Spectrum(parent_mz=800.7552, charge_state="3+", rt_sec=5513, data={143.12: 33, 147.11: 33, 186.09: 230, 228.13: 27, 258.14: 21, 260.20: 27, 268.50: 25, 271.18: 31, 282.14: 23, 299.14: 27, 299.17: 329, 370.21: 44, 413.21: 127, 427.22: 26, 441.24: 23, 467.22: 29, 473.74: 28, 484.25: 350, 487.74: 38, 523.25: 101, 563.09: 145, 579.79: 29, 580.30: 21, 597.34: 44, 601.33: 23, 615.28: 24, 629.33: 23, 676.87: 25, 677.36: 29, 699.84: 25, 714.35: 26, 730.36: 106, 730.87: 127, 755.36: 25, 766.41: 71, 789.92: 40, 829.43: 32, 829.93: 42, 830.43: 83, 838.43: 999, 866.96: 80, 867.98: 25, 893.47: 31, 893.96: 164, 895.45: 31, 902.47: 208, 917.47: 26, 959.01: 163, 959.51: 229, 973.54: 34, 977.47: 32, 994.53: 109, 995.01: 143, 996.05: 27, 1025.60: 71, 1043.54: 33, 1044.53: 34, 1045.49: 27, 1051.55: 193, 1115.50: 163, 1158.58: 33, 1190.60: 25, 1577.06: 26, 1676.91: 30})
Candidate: (+43.01)-AALNALQPPEFRNESSLASTLK - 90%
PTMs: carbamylation on the N-terminus
Bonds covered: 8 of 21
What each peak is: y15^2 at 838.43; b5 at 484.25; b3 at 299.17; b2 at 186.09; y17^2 13C at 959.51; y19^2 at 1051.55; y16-NH3^2 at 893.96; y17^2 at 959.01; b4 at 413.21; y18^2 at 994.53; y15-H2O^2 13C2 at 830.43; b6 at 597.34; internal ALNA at 370.21; y15-H2O^2 13C at 829.93; y1 at 147.11; y15-H2O^2 at 829.43; a3 at 271.18; y16-H2O^2 at 893.47; b5-NH3 at 467.22; internal LN at 228.13; y2 at 260.20; b6-NH3 at 580.30

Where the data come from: This one is from Homo sapiens. The sample: strain: NB4; material: cells; medium: RPMI-1640; method: label-free nanoLC-MS/MS, Q Exactive, Top10 HCD. Protein digestion was performed with trypsin. The method of fragmentation was HCD.